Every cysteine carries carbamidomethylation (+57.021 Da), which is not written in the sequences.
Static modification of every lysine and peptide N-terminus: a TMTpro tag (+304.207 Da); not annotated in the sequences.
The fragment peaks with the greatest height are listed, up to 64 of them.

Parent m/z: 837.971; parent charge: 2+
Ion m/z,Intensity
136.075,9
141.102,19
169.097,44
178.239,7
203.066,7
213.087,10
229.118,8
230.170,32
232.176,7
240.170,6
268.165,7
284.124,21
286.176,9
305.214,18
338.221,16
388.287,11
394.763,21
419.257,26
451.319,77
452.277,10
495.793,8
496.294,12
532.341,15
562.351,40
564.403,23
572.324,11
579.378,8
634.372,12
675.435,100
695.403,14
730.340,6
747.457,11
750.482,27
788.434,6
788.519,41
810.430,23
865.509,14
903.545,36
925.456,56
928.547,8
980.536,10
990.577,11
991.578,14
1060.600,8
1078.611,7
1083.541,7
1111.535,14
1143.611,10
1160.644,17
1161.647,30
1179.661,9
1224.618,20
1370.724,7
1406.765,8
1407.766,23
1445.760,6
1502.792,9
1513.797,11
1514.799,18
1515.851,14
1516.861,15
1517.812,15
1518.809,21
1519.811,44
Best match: NLYDDWLK [near certain, 99%]
PTMs: only the fixed ones
Monoisotopic mass: 1673.9274 Da
Intensity explained: 30%
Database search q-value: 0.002
Protein match: Pre-mRNA-processing-splicing factor 8 (PRPF8, Q6P2Q9)
Position in protein: 1918-1925
Peptide ends: one end was not made by the enzyme
Matched peaks:
- 451.32: y1
- 925.46: b5
- 750.48: y3
- 419.26: b1
- 810.43: b4
- 564.40: y2
- 1224.62: b7
- 305.21: whole tag
- 532.34: b2
- 695.40: b3
- 1111.54: b6
- 865.51: y4
- 980.54: y5
- 136.08: immonium Y
- 1083.54: a6

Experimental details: The sample was sourced from Homo sapiens. Proteolytic enzyme: trypsin. Spectra were acquired by HCD fragmentation; the instrument was Orbitrap Fusion Lumos.